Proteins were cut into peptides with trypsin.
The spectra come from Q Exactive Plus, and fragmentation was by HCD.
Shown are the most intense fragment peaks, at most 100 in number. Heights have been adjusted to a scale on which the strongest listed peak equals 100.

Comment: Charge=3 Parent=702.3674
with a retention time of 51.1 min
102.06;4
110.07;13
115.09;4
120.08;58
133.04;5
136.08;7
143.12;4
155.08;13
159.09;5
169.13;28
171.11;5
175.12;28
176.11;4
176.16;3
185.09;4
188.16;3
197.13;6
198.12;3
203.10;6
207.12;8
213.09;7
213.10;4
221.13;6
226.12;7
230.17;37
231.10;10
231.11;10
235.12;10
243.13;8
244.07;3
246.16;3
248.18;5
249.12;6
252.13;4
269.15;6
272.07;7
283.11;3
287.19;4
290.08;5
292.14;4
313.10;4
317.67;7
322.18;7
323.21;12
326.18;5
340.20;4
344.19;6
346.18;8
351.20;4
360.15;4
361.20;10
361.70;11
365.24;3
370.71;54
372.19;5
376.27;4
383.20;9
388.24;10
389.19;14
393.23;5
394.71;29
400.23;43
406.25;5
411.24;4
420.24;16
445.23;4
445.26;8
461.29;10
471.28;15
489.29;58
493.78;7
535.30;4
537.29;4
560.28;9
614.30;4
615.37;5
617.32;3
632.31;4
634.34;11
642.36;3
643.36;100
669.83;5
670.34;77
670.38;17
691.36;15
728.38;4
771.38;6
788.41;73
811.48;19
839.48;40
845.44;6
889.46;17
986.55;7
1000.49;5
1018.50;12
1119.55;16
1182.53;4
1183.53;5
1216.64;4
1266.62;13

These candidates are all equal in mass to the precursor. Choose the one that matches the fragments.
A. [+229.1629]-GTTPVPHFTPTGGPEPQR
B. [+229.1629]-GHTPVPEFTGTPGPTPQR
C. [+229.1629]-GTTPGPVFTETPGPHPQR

C, peptide [+229.1629]-GTTPGPVFTETPGPHPQR. Count the b and y ions that match: 5 for A, 3 for B and 23 for C.

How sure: almost certain, 99%
Fragment ions: 102.06 [immonium E]; 110.07 [immonium H]; 120.08 [immonium F]; 155.08 [int PG]; 169.13 [int PV-CO]; 175.12 [y1]; 185.09 [int TT-H2O]; 197.13 [int PV]; 198.12 [int PQ-CO]; 203.10 [int TT]; 207.12 [int PH-CO]; 213.09 [int TE-H2O]; 221.13 [int FT-CO]; 226.12 [int PQ]; 230.17 [tag ion]; 231.10 [int TE]; 231.11 [int FT-H2O]; 235.12 [int PH]; 249.12 [int FT]; 252.13 [int PGP]; 269.15 [y4(2+)]; 287.19 [b1]; 292.14 [int GPH]; 317.67 [y5(2+)]; 344.19 [int PVF]; 346.18 [y6(2+)]; 351.20 [int PGPV]; 383.20 [y3-NH3]; 388.24 [b2]; 389.19 [int PGPH]; 394.71 [y7(2+)]; 400.23 [y3]; 445.23 [y8(2+)]; 461.29 [a3]; 471.28 [b3-H2O]; 489.29 [b3]; 537.29 [y4]; 560.28 [y10(2+)]; 614.30 [int PGPHPQ]; 615.37 [a5]; 634.34 [y5]; 643.36 [b5]; 691.36 [y6]; 771.38 [y7-NH3]; 788.41 [y7]; 811.48 [a7]; 839.48 [b7]; 889.46 [y8]; 986.55 [b8]; 1000.49 [y9-H2O]; 1018.50 [y9]; 1119.55 [y10]; 1216.64 [b10]; 1266.62 [y11]